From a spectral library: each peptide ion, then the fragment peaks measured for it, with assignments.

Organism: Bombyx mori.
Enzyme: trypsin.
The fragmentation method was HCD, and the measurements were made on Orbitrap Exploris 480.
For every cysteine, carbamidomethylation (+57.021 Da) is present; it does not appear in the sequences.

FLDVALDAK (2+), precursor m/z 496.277
104.053 : 23; 110.072 : 64
120.081 : 1000 (immonium F); 128.107 : 120
129.102 : 234 (y1-H2O); 130.087 : 157 (y1-NH3)
136.076 : 139; 147.113 : 302 (y1)
157.134 : 34 (internal AL-CO); 159.092 : 43
175.119 : 52; 185.129 : 29 (internal AL)
185.165 : 43; 187.108 : 45 (internal DV-CO)
197.130 : 27; 199.181 : 116
200.140 : 55 (y2-H2O); 201.124 : 28 (y2-NH3)
202.087 : 25; 215.103 : 78 (internal DV)
215.139 : 26; 218.150 : 185 (y2)
227.176 : 50; 228.135 : 153
229.119 : 28 (internal LD); 233.165 : 417 (a2)
246.126 : 79; 246.182 : 164
247.108 : 212; 261.160 : 95 (b2)
264.135 : 106; 274.120 : 70
286.140 : 128 (internal DVA); 292.129 : 30
300.155 : 77 (internal ALD); 327.204 : 32
333.177 : 120 (y3); 341.220 : 171
359.266 : 54; 376.190 : 70 (b3)
387.206 : 44; 388.187 : 49
399.226 : 40 (internal LDVA); 426.309 : 24
440.289 : 34; 446.261 : 84 (y4)
454.302 : 29; 473.310 : 113
486.799 : 87; 500.288 : 37
514.253 : 40; 517.300 : 140 (y5)
586.398 : 191; 614.331 : 231
616.365 : 101 (y6); 689.321 : 59
699.482 : 114; 700.475 : 36
727.416 : 113; 731.394 : 313 (y7)
734.420 : 25; 766.397 : 50
844.480 : 62 (y8); 862.540 : 26
Probability correct: 99%

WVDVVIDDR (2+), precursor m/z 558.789
120.081 : 269; 129.103 : 272
130.066 : 121; 130.087 : 74
132.082 : 80; 136.076 : 205
147.113 : 195; 159.092 : 354 (immonium W)
170.061 : 198; 171.114 : 85
175.087 : 70; 175.120 : 292 (y1)
185.166 : 468; 186.128 : 144
187.087 : 95; 187.145 : 61
199.181 : 1000; 201.124 : 75
204.135 : 113; 213.139 : 84
213.161 : 177; 215.139 : 102
227.176 : 572; 241.135 : 209
243.135 : 197; 258.161 : 411 (a2)
260.199 : 64; 261.092 : 63
261.156 : 70; 286.154 : 54 (b2)
290.146 : 164 (y2); 315.167 : 52
333.178 : 78; 340.262 : 61
342.203 : 84; 376.186 : 52
401.180 : 87 (b3); 463.248 : 156
491.284 : 63; 518.270 : 123
562.798 : 54; 617.329 : 89 (y5)
663.332 : 150; 664.338 : 187
675.343 : 321; 676.854 : 66
678.357 : 55; 683.346 : 84
708.333 : 75; 716.399 : 98 (y6)
733.393 : 125; 772.331 : 78
776.414 : 84; 777.422 : 186
788.431 : 263; 831.422 : 515 (y7)
863.407 : 55; 889.501 : 76
890.502 : 290; 891.471 : 114
925.490 : 302; 930.495 : 174 (y8)
1053.546 : 83; 1124.588 : 123
Probability correct: 99%